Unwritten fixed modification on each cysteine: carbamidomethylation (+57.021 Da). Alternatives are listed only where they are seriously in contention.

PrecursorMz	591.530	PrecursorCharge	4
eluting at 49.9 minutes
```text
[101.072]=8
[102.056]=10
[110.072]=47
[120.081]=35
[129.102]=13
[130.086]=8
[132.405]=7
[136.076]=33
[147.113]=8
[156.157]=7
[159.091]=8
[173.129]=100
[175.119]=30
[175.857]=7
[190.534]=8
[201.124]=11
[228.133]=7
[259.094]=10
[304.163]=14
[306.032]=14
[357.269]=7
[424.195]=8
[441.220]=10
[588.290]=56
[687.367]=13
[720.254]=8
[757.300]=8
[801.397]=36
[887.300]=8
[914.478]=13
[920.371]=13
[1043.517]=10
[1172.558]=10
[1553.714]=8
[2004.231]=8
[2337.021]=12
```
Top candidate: TVMAHGCYLSAEELNVFHER (confidence 0.99)
Modified residues: only the fixed ones
Formula: C102H155N29O32S2
Calculated mass: 2362.0834 Da
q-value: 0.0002
Precursor neutral mass: 2362.091 Da
Order taken from the database: T1-V2, M3-C7, L9-A11
Matched peaks:
```text
[101.072]=8 none
[102.056]=10 immonium E
[110.072]=47 immonium H
[120.081]=35 immonium F
[129.102]=13 none
[130.086]=8 none
[132.405]=7 none
[136.076]=33 immonium Y
[147.113]=8 none
[156.157]=7 none
[159.091]=8 none
[173.129]=100 a2
[175.119]=30 y1
[175.857]=7 none
[190.534]=8 none
[201.124]=11 b2
[228.133]=7 internal LN
[259.094]=10 internal EE
[304.163]=14 y2
[306.032]=14 none
[357.269]=7 none
[424.195]=8 y3-NH3
[441.220]=10 y3
[588.290]=56 y4
[687.367]=13 y5
[720.254]=8 none
[757.300]=8 b7
[801.397]=36 y6
[887.300]=8 none
[914.478]=13 y7
[920.371]=13 b8
[1043.517]=10 y8
[1172.558]=10 y9
[1553.714]=8 none
[2004.231]=8 none
[2337.021]=12 none
```

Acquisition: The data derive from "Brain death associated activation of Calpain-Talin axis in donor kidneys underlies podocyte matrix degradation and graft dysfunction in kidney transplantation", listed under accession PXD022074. Organism(s): Homo sapiens. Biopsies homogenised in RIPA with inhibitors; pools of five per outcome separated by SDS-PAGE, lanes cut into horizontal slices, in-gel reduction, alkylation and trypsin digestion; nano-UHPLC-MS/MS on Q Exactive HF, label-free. Sample details: run type: fraction series; material: kidney cortex biopsy, pooled; fraction: gel slice 13. Proteolysis was carried out with trypsin. Source instrument: Q Exactive HF.